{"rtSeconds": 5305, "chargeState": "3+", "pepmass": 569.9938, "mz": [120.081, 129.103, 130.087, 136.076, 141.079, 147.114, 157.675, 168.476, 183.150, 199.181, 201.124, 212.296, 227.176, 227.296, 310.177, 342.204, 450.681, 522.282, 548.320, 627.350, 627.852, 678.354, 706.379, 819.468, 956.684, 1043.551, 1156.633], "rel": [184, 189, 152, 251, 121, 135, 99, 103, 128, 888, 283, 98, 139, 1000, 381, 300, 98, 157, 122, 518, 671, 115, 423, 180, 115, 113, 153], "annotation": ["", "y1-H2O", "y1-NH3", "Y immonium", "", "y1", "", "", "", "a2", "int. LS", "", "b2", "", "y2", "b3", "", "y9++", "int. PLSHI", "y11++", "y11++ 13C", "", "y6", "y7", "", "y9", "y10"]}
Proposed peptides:
  LIDIPLSHIPEAVYK	very high
Modified residues: none | Theoretical neutral mass: 1706.9607 Da | Error: -0.7 ppm | Share of listed intensity explained: 71% | Bond coverage: 9 of 14 | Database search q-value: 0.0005 | Neutral mass: 1706.960 Da | Stretches of unproven order: S7-H8, P10-V13

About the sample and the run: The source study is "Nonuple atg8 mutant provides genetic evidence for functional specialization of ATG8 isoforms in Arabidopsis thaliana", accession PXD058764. The sample was prepared from Arabidopsis thaliana. The sample: strain: Col-0; material: seedlings, 7-day-old; extract: streptavidin pull-down of biotinylated proteins, on-bead trypsin digest. Digestion: trypsin. Instrument: Orbitrap Exploris 480 (fragmentation by HCD).